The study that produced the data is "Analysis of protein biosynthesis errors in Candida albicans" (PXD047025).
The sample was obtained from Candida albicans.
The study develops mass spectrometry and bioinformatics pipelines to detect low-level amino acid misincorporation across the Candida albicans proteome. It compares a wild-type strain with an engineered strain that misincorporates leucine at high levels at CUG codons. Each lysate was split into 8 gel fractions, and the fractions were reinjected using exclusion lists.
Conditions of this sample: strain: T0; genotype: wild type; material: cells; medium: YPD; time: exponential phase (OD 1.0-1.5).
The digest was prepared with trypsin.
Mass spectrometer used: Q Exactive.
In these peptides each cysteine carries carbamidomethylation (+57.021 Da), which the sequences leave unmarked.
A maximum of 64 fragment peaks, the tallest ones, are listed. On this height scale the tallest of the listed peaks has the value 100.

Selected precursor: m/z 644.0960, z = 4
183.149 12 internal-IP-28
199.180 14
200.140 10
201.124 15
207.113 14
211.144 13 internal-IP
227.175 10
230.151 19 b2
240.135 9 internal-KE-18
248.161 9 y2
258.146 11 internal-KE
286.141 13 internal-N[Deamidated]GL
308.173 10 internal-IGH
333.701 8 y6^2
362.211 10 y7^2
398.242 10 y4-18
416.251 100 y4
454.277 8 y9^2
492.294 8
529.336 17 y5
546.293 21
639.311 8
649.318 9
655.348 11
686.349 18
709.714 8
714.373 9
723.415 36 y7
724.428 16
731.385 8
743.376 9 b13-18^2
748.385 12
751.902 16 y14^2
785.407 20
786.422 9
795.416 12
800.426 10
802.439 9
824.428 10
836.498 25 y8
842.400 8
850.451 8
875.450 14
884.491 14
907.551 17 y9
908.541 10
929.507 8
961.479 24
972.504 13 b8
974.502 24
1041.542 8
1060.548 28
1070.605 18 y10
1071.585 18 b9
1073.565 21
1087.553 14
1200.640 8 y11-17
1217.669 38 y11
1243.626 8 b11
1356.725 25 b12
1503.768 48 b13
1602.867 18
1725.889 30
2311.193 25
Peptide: TKEEKDLQVN[Deamidated]GLFYAIGHIPATK - 0.95
Formula: C117H185N29O36; Calculated mass: 2572.3537 Da; Matched intensity: 51%; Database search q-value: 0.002; Source protein: Thioredoxin reductase (TRR1, Q5AG89); Order taken from the database: T1-K2, E3-Q8, N10-G11, P20-A21, T22-K23